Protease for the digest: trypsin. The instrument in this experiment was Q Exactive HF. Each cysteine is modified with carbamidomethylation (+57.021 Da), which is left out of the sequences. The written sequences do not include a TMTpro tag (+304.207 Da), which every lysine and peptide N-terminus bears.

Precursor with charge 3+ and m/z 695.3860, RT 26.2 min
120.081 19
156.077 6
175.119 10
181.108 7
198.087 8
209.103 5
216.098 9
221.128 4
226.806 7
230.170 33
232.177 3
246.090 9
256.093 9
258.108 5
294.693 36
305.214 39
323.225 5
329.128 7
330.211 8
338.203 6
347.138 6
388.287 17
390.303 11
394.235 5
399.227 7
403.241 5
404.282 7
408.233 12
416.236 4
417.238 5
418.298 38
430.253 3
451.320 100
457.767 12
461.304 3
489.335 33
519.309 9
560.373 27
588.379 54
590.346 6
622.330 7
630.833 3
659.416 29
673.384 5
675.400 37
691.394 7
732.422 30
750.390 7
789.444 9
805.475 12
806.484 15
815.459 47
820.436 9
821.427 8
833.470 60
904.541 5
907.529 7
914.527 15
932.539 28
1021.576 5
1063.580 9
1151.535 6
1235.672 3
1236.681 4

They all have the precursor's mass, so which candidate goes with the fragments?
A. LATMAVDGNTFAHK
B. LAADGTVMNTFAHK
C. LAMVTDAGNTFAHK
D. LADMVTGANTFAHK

Pick B, LAADGTVMNTFAHK.

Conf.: near certain, 99%
Interpreted peaks:
- y1 +K, 451.320
- y2 +H, 588.379
- y2^2, 294.693
- y3 +A, 659.416
- y3^2, 330.211
- y4 +F, 806.484
- y5 +T, 907.529
- y6 +N, 1021.576
- b1 +L, 418.298
- b2 +A, 489.335
- b3 +A, 560.373
- b4 +D, 675.400
- b5 +G, 732.422
- b6 +T, 833.470
- b7 +V, 932.539
- b8 +M, 1063.580
- b6-H2O, 815.459
- b7-H2O, 914.527
- a1, 390.303
- a6, 805.475
- a7, 904.541
- AH-CO internal, 181.108
- NT-H2O internal, 198.087
- AH internal, 209.103
- NT internal, 216.098
- MN internal, 246.090
- AAD internal, 258.108
- MNT-H2O internal, 329.128
- MNT internal, 347.138
- immonium F, 120.081
- whole tag, 305.214
Further peaks fit a co-eluting peptide: VDATEESDLAQQYGVR [z=3] - y1 175.119, b2 519.309, b3 590.346, y5 622.330, b4 691.394, y6 750.390, b5 820.436, y7 821.427, b8 1151.535